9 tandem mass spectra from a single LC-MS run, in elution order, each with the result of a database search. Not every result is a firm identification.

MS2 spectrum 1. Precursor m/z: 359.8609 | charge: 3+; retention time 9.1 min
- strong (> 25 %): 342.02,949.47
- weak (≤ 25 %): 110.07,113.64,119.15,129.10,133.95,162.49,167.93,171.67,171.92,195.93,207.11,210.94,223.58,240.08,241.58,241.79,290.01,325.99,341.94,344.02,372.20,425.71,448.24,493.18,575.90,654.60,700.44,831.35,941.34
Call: no confident match

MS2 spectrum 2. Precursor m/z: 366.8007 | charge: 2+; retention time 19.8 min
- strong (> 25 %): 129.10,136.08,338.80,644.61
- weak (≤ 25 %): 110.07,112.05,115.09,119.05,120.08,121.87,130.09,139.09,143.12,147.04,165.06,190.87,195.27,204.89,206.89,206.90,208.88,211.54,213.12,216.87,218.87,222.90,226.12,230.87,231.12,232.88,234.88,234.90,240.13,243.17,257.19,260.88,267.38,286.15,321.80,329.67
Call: none found

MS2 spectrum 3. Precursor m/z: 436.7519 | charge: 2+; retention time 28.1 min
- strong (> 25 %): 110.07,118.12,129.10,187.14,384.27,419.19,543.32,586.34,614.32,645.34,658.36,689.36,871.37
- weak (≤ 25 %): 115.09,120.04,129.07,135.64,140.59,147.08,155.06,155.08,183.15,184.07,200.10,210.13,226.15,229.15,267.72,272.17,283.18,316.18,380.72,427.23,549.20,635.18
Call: no confident match

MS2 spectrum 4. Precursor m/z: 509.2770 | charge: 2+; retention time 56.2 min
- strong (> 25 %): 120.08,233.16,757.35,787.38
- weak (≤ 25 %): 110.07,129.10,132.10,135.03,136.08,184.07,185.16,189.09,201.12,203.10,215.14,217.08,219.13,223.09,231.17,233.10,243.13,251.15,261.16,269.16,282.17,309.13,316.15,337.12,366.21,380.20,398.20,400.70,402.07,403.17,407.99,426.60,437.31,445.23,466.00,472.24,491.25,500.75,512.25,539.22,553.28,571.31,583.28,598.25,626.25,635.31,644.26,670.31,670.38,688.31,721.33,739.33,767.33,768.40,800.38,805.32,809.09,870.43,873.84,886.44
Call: SEVKEDVVL (more likely than not, 75%)
Peaks accounted for:
y1 132.10
y2 231.17
b2 217.08
b3 316.15
b6 688.31
b7 787.38
b8 886.44
a2 189.09

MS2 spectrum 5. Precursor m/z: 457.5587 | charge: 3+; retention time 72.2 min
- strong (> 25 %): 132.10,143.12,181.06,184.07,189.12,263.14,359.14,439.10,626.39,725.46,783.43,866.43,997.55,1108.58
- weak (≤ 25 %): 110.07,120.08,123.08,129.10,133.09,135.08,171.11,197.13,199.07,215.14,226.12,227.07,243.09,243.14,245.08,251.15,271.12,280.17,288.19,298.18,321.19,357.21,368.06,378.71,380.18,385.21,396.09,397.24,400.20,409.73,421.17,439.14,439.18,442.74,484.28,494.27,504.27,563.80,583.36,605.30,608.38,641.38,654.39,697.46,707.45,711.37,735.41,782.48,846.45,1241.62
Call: EDELQDKIHPF (almost certain, 99%)
Intensity explained: 24%
Bond coverage: 8 of 10
Peaks accounted for:
y2 263.14
y3 400.20
y5 641.38
y5 2+ 321.19
y6 2+ 378.71
y7 2+ 442.74
y8 997.55
y9 2+ 563.80
y10 1241.62
b2 245.08
y9-H2O 1108.58
b2-H2O 227.07
int(DKI) 357.21
int(DKIH) 494.27
imm H 110.07
imm F 120.08

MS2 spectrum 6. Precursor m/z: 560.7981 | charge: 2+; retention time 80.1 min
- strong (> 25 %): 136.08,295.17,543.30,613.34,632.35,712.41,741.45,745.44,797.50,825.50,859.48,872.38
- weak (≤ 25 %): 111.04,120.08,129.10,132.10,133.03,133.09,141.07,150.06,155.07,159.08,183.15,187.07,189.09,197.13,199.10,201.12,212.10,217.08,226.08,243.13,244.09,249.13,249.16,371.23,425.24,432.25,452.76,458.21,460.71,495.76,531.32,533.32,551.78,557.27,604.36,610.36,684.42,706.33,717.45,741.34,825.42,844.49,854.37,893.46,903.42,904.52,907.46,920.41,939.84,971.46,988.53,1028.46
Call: SEYPIVDGKL (more likely than not, 80%)
Peaks accounted for:
y1 132.10
y4 432.25
y5 531.32
y7 741.45
y7 2+ 371.23
y8 904.52
y8 2+ 452.76
b2 217.08
a2 189.09
int(PIVD) 425.24
int(PIVDGK) 610.36
imm Y 136.08

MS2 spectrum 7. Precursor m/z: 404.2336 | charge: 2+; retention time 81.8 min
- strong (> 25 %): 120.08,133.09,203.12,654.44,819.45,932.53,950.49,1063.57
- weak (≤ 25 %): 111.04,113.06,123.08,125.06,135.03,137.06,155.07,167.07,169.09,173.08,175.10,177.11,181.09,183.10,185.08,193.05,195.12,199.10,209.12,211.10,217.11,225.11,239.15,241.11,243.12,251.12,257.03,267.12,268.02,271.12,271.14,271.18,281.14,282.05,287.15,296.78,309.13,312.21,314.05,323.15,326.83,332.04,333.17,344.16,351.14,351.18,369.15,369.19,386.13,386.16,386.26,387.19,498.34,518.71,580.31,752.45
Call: no confident match

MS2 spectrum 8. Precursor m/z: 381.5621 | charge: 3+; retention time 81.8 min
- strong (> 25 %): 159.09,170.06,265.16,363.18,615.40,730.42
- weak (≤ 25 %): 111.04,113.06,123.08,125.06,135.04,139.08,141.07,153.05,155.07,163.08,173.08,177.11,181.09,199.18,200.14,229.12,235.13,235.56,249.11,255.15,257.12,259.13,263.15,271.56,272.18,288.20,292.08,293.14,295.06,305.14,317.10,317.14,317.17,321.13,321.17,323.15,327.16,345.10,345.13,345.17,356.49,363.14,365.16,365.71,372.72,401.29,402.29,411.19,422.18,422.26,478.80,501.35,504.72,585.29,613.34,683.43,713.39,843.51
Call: WLLDNVRKV (almost certain, 99%)
Intensity explained: 29%
Bond coverage: 6 of 8
Peaks accounted for:
y3 402.29
y4 501.35
y5 615.40
y6 730.42
y6 2+ 365.71
y7 843.51
y7 2+ 422.26
y8 2+ 478.80
y6-NH3 713.39
a2 272.18
imm W 159.09

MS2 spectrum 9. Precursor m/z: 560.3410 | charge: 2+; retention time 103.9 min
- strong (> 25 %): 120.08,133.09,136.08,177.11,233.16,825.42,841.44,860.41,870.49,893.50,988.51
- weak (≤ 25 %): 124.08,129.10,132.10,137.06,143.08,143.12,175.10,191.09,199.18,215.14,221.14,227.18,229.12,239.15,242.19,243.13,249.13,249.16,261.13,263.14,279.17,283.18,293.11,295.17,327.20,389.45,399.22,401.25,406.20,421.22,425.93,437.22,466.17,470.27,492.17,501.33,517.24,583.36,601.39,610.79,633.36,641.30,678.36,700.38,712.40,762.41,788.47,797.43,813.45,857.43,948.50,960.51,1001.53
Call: unidentified

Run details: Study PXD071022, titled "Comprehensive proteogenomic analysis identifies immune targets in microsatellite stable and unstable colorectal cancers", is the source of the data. The sample was obtained from Homo sapiens. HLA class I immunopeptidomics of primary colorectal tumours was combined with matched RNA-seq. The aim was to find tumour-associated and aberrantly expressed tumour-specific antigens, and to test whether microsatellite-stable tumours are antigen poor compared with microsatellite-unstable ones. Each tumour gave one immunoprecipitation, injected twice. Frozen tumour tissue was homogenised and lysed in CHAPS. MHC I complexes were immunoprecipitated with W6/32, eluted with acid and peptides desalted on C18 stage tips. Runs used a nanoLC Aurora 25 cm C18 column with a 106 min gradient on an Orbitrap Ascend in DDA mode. Sample details: material: primary tumor tissue (colon); clinical group: colorectal adenocarcinoma; extract: HLA class I peptides (W6/32 immunoprecipitation). Which protease was used? None; the peptides were measured undigested. Mass spectrometer used: Orbitrap Ascend.